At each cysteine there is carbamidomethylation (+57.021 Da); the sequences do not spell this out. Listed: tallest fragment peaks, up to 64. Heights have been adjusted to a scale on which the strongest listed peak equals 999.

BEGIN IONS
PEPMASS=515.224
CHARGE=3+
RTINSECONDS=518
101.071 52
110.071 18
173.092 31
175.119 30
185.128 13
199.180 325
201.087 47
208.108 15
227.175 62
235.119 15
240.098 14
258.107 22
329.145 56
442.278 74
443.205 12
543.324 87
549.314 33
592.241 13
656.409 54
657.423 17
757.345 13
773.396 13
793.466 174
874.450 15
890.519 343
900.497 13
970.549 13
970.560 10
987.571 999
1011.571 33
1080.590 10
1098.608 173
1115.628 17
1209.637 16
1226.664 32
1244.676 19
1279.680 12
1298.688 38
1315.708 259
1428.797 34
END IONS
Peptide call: NFVCEHCFGAFR, probability 90%
Modifications: only the fixed ones
Formula: C68H94N20O18S2
Share of listed intensity explained: 2%
Cleavages seen: 3 of 11
Neutral mass: 1542.650 Da
Order taken from the database: N1-V3, C4-H6, C7-F11
Assignments: imm(H) = 110.071; y1 = 175.119; y9^2+ = 592.241; y6 = 757.345

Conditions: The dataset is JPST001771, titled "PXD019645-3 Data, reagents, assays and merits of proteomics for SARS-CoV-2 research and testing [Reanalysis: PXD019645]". The study provides deep proteomes of cell line models used in SARS-CoV-2 research (Calu-3, Caco-2, ACE2-transfected A549, Vero E6) and follows proteome changes upon SARS-CoV-2 infection of Vero E6 cells. It also builds spectral libraries for DIA and PRM assays of viral proteins. Digestion enzyme: trypsin. These spectra were measured on Orbitrap Fusion Lumos.